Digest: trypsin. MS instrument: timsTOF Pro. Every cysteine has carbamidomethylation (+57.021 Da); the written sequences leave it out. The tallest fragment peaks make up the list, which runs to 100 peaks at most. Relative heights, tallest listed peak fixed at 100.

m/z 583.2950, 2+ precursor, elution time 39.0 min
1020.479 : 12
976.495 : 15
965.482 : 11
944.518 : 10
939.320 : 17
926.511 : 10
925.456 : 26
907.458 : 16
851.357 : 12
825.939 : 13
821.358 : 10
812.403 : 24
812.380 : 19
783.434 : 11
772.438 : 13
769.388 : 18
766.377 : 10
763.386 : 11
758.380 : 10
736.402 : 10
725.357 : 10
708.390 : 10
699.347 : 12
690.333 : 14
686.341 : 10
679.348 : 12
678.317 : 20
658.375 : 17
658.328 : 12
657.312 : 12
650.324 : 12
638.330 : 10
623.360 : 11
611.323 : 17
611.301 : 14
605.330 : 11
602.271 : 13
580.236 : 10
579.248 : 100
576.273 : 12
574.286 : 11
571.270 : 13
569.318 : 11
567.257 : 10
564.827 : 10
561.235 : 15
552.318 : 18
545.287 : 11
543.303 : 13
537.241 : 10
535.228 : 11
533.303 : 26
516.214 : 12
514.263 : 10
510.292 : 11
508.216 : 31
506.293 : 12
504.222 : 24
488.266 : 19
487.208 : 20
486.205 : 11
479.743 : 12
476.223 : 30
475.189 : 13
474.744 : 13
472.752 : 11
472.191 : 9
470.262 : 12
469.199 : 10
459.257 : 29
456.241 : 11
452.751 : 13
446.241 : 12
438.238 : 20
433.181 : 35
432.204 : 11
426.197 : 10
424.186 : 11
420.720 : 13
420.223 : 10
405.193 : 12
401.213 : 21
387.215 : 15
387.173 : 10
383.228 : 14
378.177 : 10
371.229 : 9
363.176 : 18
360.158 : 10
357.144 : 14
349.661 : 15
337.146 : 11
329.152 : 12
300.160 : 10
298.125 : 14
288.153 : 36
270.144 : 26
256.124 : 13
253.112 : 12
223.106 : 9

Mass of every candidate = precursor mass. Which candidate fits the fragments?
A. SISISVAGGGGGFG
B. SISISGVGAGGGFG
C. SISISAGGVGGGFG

Answer: A

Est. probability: 0.99
Peak identities: y2 at 223.106, y4 at 337.146, y7 at 508.216, y8 at 579.248, y9 at 678.317, y12 at 965.482, b3 at 288.153, b5 at 488.266, b7 at 658.375, b3-H2O at 270.144, b4-H2O at 383.228, b5-H2O at 470.262, b6-H2O at 569.318, b12-H2O at 925.456, precursor-H2O 2+ at 574.286, int. ISVA at 371.229